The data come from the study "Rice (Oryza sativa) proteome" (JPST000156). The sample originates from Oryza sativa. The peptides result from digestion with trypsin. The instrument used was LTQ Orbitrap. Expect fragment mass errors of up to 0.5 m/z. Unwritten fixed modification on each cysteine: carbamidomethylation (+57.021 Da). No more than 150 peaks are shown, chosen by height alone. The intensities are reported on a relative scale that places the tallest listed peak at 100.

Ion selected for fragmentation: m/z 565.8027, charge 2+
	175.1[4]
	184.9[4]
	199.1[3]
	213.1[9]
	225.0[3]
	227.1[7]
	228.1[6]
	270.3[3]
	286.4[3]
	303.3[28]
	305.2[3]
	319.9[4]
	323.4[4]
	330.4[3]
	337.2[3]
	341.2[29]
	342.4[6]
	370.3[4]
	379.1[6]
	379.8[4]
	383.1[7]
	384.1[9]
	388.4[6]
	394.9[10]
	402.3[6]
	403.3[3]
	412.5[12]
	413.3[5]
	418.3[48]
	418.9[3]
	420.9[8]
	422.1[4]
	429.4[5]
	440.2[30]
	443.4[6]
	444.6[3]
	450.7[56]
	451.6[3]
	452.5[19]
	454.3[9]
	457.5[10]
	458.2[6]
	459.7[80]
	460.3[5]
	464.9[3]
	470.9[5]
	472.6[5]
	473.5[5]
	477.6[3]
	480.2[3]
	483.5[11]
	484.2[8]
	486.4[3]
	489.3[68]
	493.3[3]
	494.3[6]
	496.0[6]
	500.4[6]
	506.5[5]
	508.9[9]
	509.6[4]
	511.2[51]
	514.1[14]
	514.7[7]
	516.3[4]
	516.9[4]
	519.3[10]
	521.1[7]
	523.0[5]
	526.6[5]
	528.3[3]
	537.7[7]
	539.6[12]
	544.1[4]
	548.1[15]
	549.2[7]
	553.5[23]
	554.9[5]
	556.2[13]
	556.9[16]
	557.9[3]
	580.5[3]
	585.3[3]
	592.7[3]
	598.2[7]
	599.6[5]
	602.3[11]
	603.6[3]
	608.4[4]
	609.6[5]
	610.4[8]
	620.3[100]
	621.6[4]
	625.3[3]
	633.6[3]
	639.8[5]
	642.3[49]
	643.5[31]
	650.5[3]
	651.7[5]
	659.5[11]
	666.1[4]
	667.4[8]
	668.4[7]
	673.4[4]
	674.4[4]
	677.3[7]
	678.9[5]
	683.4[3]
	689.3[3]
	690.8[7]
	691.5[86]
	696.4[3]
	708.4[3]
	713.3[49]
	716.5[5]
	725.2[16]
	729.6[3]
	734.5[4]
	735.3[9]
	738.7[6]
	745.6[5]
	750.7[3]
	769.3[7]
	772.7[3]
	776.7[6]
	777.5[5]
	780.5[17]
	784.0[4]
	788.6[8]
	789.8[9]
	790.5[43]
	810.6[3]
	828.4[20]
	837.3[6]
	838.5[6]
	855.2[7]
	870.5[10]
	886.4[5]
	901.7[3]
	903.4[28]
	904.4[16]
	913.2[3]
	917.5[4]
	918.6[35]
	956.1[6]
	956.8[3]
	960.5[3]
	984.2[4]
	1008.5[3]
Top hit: LVQVAMADQR - confident
Mods: none | Elemental formula: C47H83N15O15S | Backbone bonds with an ion: 8 of 9 | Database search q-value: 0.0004 | Order taken from the database: L1-V2
Matched peaks: {"175.1": "y1", "213.1": "b2", "303.3": "y2", "341.2": "b3", "418.3": "y3", "440.2": "b4", "459.7": "y8^2+", "489.3": "y4", "493.3": "b5-18", "511.2": "b5", "556.9": "p-18^2+", "602.3": "y5-18", "620.3": "y5", "642.3": "b6", "691.5": "y6", "713.3": "b7", "790.5": "y7", "828.4": "b8", "918.6": "y8"}